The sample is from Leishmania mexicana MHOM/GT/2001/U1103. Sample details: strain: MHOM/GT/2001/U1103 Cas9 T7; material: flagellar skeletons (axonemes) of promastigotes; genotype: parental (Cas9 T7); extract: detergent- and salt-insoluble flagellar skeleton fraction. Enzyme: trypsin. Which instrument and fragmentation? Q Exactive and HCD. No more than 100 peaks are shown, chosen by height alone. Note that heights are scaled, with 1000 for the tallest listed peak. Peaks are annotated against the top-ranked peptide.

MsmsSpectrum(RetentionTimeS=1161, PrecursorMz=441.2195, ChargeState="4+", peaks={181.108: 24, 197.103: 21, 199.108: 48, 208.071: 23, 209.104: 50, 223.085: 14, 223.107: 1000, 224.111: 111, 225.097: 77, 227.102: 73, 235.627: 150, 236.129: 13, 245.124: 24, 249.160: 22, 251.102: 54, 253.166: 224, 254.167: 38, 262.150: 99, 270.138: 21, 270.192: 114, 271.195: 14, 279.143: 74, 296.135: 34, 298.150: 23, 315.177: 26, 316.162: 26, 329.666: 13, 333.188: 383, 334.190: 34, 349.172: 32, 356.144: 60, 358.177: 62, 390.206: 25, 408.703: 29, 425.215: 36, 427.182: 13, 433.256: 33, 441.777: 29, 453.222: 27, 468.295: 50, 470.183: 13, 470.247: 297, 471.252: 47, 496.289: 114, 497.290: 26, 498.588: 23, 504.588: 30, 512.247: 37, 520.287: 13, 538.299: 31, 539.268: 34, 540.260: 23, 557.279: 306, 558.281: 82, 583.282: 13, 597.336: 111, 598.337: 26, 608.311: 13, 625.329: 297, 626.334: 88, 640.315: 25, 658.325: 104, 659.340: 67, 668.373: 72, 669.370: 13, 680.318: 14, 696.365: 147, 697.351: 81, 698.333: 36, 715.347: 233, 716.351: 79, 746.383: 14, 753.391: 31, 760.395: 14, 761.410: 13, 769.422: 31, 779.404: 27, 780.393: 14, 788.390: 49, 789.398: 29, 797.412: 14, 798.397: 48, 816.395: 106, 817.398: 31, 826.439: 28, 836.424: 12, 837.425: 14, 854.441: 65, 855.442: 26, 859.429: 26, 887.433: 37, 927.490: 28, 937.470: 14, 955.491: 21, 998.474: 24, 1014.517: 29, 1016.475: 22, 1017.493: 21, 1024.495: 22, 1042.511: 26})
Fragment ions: [(262.150, "y(2)+ +SR"), (333.188, "y(3)+ +A"), (470.247, "y(4)+ +H"), (235.627, "y(4)++"), (557.279, "y(5)+ +S"), (279.143, "y(5)++"), (658.325, "y(6)+ +T"), (329.666, "y(6)++"), (715.347, "y(7)+ +G"), (358.177, "y(7)++"), (816.395, "y(8)+ +T"), (408.703, "y(8)++"), (887.433, "y(9)+ +A"), (1016.475, "y(10)+ +E"), (504.588, "y(14)+++"), (251.102, "b(2)+ +SY"), (520.287, "b(4)+ +LR"), (746.383, "b(6)+ +PE"), (245.124, "y(2)-NH3+"), (315.177, "y(3)-H2O+"), (316.162, "y(3)-NH3+"), (453.222, "y(4)-NH3+"), (539.268, "y(5)-H2O+"), (270.138, "y(5)-H2O++"), (640.315, "y(6)-H2O+"), (349.172, "y(7)-H2O++"), (223.107, "a(2)+"), (181.108, "internal-HA-CO"), (197.103, "internal-SH-CO"), (199.108, "internal-PE-CO"), (209.104, "internal-HA"), (225.097, "internal-SH"), (227.102, "internal-PE"), (270.192, "internal-LR"), (296.135, "internal-SHA"), (356.144, "internal-PEE"), (427.182, "internal-PEEA"), (433.256, "internal-YLR"), (496.289, "internal-LRPE"), (512.247, "internal-RPEE"), (224.111, "a(2)+ isotope"), (236.129, "y(4)++ isotope"), (271.195, "internal-LR isotope"), (334.190, "y(3)+ isotope"), (471.252, "y(4)+ isotope"), (497.290, "internal-LRPE isotope"), (558.281, "y(5)+ isotope"), (716.351, "y(7)+ isotope"), (817.398, "y(8)+ isotope")]
Candidate sequences:
1. SYLRPEEATGTSHASR [secure]
Elemental formula: C73H116N24O27
Mass error: +2.7 ppm
Intensity explained: 67%
Bonds covered: 11 of 15
Species: Leishmania mexicana
Neutral mass: 1760.849 Da
Stretches of unproven order: S1-Y2, L3-R4, P5-E6, S15-R16